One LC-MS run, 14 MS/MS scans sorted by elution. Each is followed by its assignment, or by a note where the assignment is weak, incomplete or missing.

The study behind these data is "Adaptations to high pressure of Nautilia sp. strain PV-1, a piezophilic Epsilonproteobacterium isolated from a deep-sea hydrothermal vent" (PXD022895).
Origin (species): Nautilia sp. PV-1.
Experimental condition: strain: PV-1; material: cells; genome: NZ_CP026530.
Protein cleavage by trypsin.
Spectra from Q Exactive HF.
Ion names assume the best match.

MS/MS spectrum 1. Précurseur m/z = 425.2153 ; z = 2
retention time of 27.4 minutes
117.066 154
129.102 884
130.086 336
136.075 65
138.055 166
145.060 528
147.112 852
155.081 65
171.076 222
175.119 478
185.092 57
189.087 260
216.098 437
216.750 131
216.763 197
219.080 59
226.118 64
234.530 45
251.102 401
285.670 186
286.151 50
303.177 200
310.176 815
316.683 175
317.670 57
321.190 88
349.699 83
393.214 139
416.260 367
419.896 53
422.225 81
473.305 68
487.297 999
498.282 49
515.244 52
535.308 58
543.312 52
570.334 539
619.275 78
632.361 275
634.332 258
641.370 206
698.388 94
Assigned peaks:
m/z 117.066: a2
m/z 145.060: b2
m/z 175.119: y1
m/z 216.098: b3
m/z 285.670: y5-CH4SO²⁺
m/z 286.151: y2-NH3
m/z 303.177: y2
m/z 317.670: y5²⁺
m/z 393.214: parent-CH4SO²⁺
m/z 416.260: y3
m/z 487.297: y4
m/z 570.334: y5-CH4SO
m/z 634.332: y5
m/z 641.370: y6-CH4SO
m/z 698.388: y7-CH4SO
Top hit: SGAM(+15.99)ALQR (firm, 99%)
Measured neutral mass: 848.416 Da | Stretches of unproven order: S1-G2

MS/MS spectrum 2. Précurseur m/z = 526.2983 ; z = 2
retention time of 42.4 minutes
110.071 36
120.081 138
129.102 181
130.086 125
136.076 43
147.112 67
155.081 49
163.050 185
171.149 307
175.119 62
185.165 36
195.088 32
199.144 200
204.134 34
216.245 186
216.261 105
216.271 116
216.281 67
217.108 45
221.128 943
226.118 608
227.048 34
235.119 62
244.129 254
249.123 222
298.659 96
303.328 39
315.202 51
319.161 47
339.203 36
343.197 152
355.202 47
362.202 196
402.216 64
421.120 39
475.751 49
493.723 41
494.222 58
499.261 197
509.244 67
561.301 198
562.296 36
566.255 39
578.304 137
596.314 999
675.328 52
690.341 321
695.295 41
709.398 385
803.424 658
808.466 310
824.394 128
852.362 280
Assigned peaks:
m/z 110.071: imm(H)
m/z 129.102: y1-H2O
m/z 130.086: y1-NH3
m/z 147.112: y1
m/z 171.149: internal VV-CO
m/z 195.088: internal HG
m/z 199.144: internal VV
m/z 204.134: y2
m/z 226.118: b3-H2O
m/z 235.119: internal PH
m/z 244.129: b3
m/z 298.659: y6²⁺
m/z 315.202: a4
m/z 343.197: b4
m/z 355.202: y7²⁺
m/z 362.202: y4
m/z 499.261: y5
m/z 578.304: y6-H2O
m/z 596.314: y6
m/z 709.398: y7
m/z 808.466: y8
Top hit: GSVVLPHGTGK (firm, 99%)
Measured neutral mass: 1050.582 Da | Stretches of unproven order: G1-V3, G8-T9

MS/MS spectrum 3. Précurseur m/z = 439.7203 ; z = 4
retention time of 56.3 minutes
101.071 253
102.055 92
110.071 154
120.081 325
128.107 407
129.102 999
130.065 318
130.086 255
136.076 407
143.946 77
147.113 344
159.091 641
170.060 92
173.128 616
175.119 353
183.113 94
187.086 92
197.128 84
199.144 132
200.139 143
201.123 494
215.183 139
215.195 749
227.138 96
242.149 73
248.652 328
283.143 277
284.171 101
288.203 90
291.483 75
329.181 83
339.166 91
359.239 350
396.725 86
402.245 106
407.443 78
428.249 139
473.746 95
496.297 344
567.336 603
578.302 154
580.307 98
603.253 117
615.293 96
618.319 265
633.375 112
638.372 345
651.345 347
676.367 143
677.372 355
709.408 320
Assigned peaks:
m/z 102.055: imm(E)
m/z 110.071: imm(H)
m/z 159.091: imm(W)
m/z 175.119: y1
m/z 248.652: y4²⁺
m/z 284.171: y5²⁺
m/z 288.203: y2
m/z 359.239: y3
m/z 496.297: y4
m/z 567.336: y5
m/z 638.372: y6
m/z 709.408: y7
Top hit: SKEVWDGNMAAAHALR (good, 90%)
Measured neutral mass: 1754.852 Da | Stretches of unproven order: S1-M9

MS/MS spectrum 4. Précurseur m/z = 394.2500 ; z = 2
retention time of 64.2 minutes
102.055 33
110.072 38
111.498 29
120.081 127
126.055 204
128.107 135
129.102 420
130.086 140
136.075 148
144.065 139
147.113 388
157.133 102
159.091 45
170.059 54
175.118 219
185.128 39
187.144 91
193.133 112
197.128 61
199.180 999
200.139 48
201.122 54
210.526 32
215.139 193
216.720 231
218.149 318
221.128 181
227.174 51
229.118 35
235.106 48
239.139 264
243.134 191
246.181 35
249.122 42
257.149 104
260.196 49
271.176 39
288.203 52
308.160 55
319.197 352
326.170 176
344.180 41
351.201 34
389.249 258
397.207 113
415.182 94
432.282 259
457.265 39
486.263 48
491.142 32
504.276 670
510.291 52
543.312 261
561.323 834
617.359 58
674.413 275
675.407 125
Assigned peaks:
m/z 102.055: imm(E)
m/z 129.102: y1-H2O
m/z 130.086: y1-NH3
m/z 147.113: y1
m/z 187.144: internal LT-CO
m/z 197.128: internal LT-H2O
m/z 199.180: a2
m/z 200.139: y2-H2O
m/z 201.122: y2-NH3
m/z 215.139: internal LT
m/z 218.149: y2
m/z 227.174: b2
m/z 243.134: internal IE
m/z 319.197: y3
m/z 326.170: internal ELT-H2O
m/z 344.180: internal ELT
m/z 432.282: y4
m/z 457.265: internal IELT
m/z 543.312: y5-H2O
m/z 561.323: y5
m/z 674.413: y6
Top hit: LIELTAK (firm, 99%)
Measured neutral mass: 786.485 Da | Stretches of unproven order: none

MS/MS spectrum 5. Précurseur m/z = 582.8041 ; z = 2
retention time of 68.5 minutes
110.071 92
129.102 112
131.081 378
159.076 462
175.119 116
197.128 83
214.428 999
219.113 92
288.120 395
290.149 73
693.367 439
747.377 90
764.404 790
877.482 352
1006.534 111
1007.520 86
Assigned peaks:
m/z 131.081: a2
m/z 159.076: b2
m/z 175.119: y1
m/z 288.120: b3
m/z 693.367: y5
m/z 747.377: y6-NH3
m/z 764.404: y6
m/z 877.482: y7
m/z 1006.534: y8
Top hit: SAEIANQYLR (firm, 99%)
Measured neutral mass: 1163.594 Da | Stretches of unproven order: S1-A2, N6-L9

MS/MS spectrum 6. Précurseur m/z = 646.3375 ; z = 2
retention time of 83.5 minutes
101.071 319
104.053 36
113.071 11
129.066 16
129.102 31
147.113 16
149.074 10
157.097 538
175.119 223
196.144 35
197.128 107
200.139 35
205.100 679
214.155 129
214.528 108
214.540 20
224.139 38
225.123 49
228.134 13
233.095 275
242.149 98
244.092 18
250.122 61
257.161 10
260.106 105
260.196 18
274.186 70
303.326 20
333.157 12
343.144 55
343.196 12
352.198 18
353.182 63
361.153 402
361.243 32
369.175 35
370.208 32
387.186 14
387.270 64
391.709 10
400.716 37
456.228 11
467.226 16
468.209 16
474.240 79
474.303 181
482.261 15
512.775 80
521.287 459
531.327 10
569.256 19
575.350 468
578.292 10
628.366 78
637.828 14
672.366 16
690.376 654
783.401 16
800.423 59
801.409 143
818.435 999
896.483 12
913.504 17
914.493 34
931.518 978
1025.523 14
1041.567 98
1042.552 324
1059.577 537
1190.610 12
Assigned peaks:
m/z 101.071: imm(Q)
m/z 104.053: imm(M)
m/z 175.119: y1
m/z 205.100: a2
m/z 214.155: internal QL-CO
m/z 233.095: b2
m/z 242.149: internal QL
m/z 244.092: internal QD
m/z 257.161: y2-NH3
m/z 260.106: internal MQ
m/z 274.186: y2
m/z 333.157: a3
m/z 343.144: b3-H2O
m/z 361.153: b3
m/z 370.208: internal QLQ
m/z 387.270: y3
m/z 400.716: y7-H2O²⁺
m/z 456.228: b4-H2O
m/z 474.240: b4
m/z 474.303: y4
m/z 521.287: y9-H2O²⁺
m/z 575.350: y5
m/z 637.828: parent-NH3²⁺
m/z 672.366: y6-H2O
m/z 690.376: y6
m/z 800.423: y7-H2O
m/z 801.409: y7-NH3
m/z 818.435: y7
m/z 913.504: y8-H2O
m/z 914.493: y8-NH3
m/z 931.518: y8
m/z 1041.567: y9-H2O
m/z 1042.552: y9-NH3
m/z 1059.577: y9
m/z 1190.610: y10
Top hit: TMQLQDTSLVR (firm, 99%)
Measured neutral mass: 1290.660 Da | Stretches of unproven order: none

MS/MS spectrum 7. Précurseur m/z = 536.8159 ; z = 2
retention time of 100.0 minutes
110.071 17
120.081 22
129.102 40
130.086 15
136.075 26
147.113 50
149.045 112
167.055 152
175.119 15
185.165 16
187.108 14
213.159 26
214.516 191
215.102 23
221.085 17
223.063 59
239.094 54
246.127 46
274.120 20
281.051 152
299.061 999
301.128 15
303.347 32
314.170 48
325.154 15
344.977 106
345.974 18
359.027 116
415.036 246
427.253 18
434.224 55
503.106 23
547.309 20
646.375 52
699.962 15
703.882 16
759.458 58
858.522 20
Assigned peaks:
m/z 129.102: y1-H2O
m/z 130.086: y1-NH3
m/z 147.113: y1
m/z 187.108: a2
m/z 215.102: b2
m/z 314.170: b3
m/z 427.253: b4
m/z 434.224: y4
m/z 547.309: y5
m/z 646.375: y6
m/z 759.458: y7
m/z 858.522: y8
Top hit: VDVIVITADK (good, 90%)
Measured neutral mass: 1071.617 Da | Stretches of unproven order: V1-D2, T7-D9

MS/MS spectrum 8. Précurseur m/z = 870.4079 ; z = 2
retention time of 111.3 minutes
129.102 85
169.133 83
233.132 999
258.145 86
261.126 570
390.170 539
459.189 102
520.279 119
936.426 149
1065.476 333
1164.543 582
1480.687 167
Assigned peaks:
m/z 129.102: y1-H2O
m/z 233.132: a2
m/z 258.145: y2-H2O
m/z 261.126: b2
m/z 390.170: b3
m/z 459.189: b4-H2O
m/z 520.279: y4
m/z 936.426: y8
m/z 1065.476: y9
m/z 1164.543: y10
Top hit: M(+15.99)IESVVETDEALMEK (good, 90%)
Measured neutral mass: 1738.801 Da | Stretches of unproven order: M1-I2, S4-V5, T8-A11, L12-K15

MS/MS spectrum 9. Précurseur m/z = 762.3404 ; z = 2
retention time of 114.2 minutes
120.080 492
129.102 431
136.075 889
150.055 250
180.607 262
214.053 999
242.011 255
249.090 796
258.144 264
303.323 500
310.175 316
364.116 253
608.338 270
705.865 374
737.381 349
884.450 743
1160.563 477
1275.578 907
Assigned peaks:
m/z 120.080: imm(F)
m/z 129.102: y1-H2O
m/z 136.075: imm(Y)
m/z 249.090: b2
m/z 310.175: y2
m/z 364.116: b3
m/z 608.338: y5
m/z 737.381: y6
m/z 884.450: y7
m/z 1160.563: y9
m/z 1275.578: y10
Top hit: TM(+15.99)DFEFEANIYK (firm, 99%)
Measured neutral mass: 1522.666 Da | Stretches of unproven order: T1-M2, F4-E5, A8-I10, Y11-K12

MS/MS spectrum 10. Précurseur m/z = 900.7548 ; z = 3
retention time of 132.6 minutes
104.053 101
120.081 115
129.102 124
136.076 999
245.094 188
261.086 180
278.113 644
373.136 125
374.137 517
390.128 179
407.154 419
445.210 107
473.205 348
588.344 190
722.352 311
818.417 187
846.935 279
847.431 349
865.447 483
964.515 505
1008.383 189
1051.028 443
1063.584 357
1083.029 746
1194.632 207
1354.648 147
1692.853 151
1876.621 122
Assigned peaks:
m/z 104.053: imm(M)
m/z 129.102: y1-H2O
m/z 136.076: imm(Y)
m/z 245.094: internal PM(+15.99)
m/z 261.086: b2-NH3
m/z 278.113: b2
m/z 373.136: internal NEE
m/z 374.137: internal EPM(+15.99)
m/z 390.128: b3-NH3
m/z 407.154: b3
m/z 473.205: internal PM(+15.99)EV
m/z 588.344: y6
m/z 818.417: y15²⁺
m/z 846.935: y16²⁺
m/z 847.431: y16²⁺ isotope
m/z 865.447: y8
m/z 964.515: y9
m/z 1008.383: b8
m/z 1051.028: y20-CH4SO²⁺
m/z 1063.584: y10
m/z 1083.029: y20²⁺
m/z 1194.632: y11
m/z 1354.648: y12
m/z 1692.853: y16
Top hit: YNEEPM(+15.99)EVGPLAC(+57.02)MVVNYAAGNKK (good, 90%)
Measured neutral mass: 2699.243 Da | Stretches of unproven order: Y1-N2, P5-V8, P10-A12, N17-Y18, A19-K24

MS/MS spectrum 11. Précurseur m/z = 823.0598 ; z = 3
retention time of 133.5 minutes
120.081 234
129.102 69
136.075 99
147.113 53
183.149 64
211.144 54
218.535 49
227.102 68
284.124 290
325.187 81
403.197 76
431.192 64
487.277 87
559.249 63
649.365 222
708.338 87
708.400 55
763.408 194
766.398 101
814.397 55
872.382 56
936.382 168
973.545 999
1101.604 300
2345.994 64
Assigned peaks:
m/z 120.081: imm(F)
m/z 136.075: imm(Y)
m/z 183.149: internal PI-CO
m/z 211.144: internal PI
m/z 227.102: internal PE
m/z 284.124: internal PEG
m/z 325.187: y5²⁺
m/z 431.192: internal PEGF
m/z 487.277: y8²⁺
m/z 559.249: internal PEGFGA
m/z 649.365: y5
m/z 763.408: y6
m/z 766.398: y14²⁺
m/z 872.382: b9-CH4SO
m/z 936.382: b9
m/z 973.545: y8
m/z 1101.604: y10
Top hit: LMDDAM(+15.99)SGVPEGFGAPINPTIYR (speculative, 30%); alternatively LM(+15.99)DDAMSGVPEGFGAPINPTIYR (speculative, 30%)
Localization is not certain.
Measured neutral mass: 2466.158 Da

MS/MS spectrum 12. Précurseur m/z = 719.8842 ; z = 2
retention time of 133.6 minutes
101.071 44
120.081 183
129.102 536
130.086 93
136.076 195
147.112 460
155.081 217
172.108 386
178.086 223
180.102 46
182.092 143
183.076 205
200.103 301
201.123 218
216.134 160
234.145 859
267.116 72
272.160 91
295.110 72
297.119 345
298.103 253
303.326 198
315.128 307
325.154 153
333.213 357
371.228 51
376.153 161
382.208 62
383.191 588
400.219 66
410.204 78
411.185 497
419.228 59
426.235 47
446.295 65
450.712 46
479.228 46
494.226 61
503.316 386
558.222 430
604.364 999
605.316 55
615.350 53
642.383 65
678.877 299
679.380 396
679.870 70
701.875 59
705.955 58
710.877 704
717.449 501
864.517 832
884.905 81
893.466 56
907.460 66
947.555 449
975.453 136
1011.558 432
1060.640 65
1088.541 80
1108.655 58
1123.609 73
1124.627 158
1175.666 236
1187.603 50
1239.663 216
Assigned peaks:
m/z 101.071: a1
m/z 120.081: imm(F)
m/z 129.102: y1-H2O
m/z 130.086: y1-NH3
m/z 147.112: y1
m/z 172.108: a2
m/z 182.092: b2-H2O
m/z 183.076: b2-NH3
m/z 200.103: b2
m/z 216.134: y2-H2O
m/z 234.145: y2
m/z 267.116: internal M(+15.99)F-CO
m/z 272.160: internal ITG
m/z 295.110: internal M(+15.99)F
m/z 297.119: b3-H2O
m/z 298.103: b3-NH3
m/z 315.128: b3
m/z 333.213: y3
m/z 371.228: internal TGLV
m/z 376.153: internal DIM(+15.99)
m/z 410.204: b4-H2O
m/z 411.185: b4-NH3
m/z 419.228: internal FITG
m/z 446.295: y4
m/z 503.316: y5
m/z 558.222: b5-NH3
m/z 604.364: y6
m/z 710.877: parent-H2O²⁺
m/z 717.449: y7
m/z 864.517: y8
m/z 947.555: y9-CH4SO
m/z 975.453: b9-H2O
m/z 1011.558: y9
m/z 1060.640: y10-CH4SO
m/z 1088.541: b10-H2O
m/z 1124.627: y10
m/z 1175.666: y11-CH4SO
m/z 1187.603: b11-H2O
m/z 1239.663: y11
Top hit: QADIM(+15.99)FITGLVSK (firm, 99%)
Measured neutral mass: 1437.754 Da | Stretches of unproven order: Q1-A2

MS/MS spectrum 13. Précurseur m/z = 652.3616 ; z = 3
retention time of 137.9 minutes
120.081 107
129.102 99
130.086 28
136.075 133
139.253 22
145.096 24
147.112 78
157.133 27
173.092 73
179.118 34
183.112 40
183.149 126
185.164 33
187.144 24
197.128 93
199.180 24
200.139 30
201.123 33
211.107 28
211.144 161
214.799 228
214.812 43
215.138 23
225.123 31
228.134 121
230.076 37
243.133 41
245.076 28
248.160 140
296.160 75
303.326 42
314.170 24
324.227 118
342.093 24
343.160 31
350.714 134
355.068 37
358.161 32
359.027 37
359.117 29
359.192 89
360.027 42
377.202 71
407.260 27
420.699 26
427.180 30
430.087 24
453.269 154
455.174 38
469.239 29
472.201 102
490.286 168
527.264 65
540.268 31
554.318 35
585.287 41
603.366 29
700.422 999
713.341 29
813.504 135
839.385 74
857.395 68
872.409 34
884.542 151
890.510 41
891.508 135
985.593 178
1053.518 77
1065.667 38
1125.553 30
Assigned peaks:
m/z 129.102: y1-H2O
m/z 130.086: y1-NH3
m/z 145.096: internal TA-CO
m/z 147.112: y1
m/z 173.092: internal TA
m/z 183.112: internal SL-H2O
m/z 183.149: internal LP-CO
m/z 187.144: internal LT-CO
m/z 197.128: internal LT-H2O
m/z 200.139: a2
m/z 201.123: internal SL
m/z 211.107: b2-NH3
m/z 211.144: internal LP
m/z 215.138: internal LT
m/z 225.123: internal EL-H2O
m/z 228.134: b2
m/z 230.076: internal ND
m/z 243.133: internal EL
m/z 245.076: internal DE
m/z 248.160: y2
m/z 324.227: internal LPI
m/z 343.160: b3
m/z 350.714: y6²⁺
m/z 358.161: internal DEL
m/z 359.117: internal NDE
m/z 359.192: y3-H2O
m/z 377.202: y3
m/z 407.260: y7²⁺
m/z 453.269: internal PIIE
m/z 455.174: b4-NH3
m/z 472.201: b4
m/z 490.286: y4
m/z 554.318: internal PIIET
m/z 585.287: b5
m/z 603.366: y5
m/z 700.422: y6
m/z 713.341: b7
m/z 813.504: y7
m/z 839.385: b9-H2O
m/z 857.395: b9
m/z 884.542: y8
m/z 985.593: y9
m/z 1053.518: b11-H2O
Top hit: LNDELGAGSLTALPIIETK (firm, 99%)
Measured neutral mass: 1954.063 Da | Stretches of unproven order: L1-N2, G6-A7, G8-S9

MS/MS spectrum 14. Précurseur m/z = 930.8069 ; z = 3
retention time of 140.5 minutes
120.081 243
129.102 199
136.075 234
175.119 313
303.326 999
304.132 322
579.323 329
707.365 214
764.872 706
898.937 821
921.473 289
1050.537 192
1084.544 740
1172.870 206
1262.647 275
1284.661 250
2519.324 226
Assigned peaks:
m/z 120.081: imm(F)
m/z 129.102: a2
m/z 136.075: imm(Y)
m/z 175.119: y1
m/z 304.132: b3
m/z 579.323: y5
m/z 764.872: y13²⁺
m/z 921.473: y8
m/z 1084.544: y9
m/z 1262.647: b11
m/z 1284.661: y11
Top hit: VGM(+15.99)IFQKPTPFPM(+15.99)SIYDNIAYGLR (good, 90%)
Measured neutral mass: 2789.399 Da | Stretches of unproven order: V1-M3, I4-F11, P12-M13, S14-I15, D17-I19, A20-L23